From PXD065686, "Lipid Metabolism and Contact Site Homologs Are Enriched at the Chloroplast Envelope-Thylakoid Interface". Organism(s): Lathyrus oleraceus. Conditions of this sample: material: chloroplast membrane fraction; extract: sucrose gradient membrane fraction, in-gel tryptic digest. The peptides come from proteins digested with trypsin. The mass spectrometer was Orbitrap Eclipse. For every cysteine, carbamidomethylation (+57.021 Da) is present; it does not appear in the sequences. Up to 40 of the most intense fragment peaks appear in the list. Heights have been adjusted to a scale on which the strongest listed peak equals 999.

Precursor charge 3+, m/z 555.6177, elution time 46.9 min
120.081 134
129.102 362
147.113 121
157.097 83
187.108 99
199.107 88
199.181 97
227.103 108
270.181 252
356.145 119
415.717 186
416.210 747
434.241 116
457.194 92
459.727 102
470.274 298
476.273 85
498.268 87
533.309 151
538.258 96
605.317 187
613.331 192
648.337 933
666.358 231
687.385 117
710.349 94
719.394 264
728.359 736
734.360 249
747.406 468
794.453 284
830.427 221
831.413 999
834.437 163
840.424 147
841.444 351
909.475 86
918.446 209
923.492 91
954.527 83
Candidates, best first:
1) KSAFVDVSPEETVQ(+0.98)K (high, 98%)
Elemental formula: C73H117N17O27 | Calculated mass: 1663.8305 Da | Precursor error: +0.5 ppm | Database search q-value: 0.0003 | Measured neutral mass: 1663.831 Da | Residues whose order the peaks leave open: K1-F4, T12-Q14
Annotation:
F immonium: 120.081
y_1-H2O: 129.102
y_1: 147.113
internal VS: 187.108
b_2-NH3: 199.107
internal PE: 227.103
internal PEE: 356.145
y_7^2+: 416.210
b_4: 434.241
internal PEET: 457.194
y_8^2+: 459.727
y_4: 476.273
b_5: 533.309
y_5: 605.317
b_6: 648.337
y_6: 734.360
b_7: 747.406
y_7: 831.413
b_8: 834.437
y_8: 918.446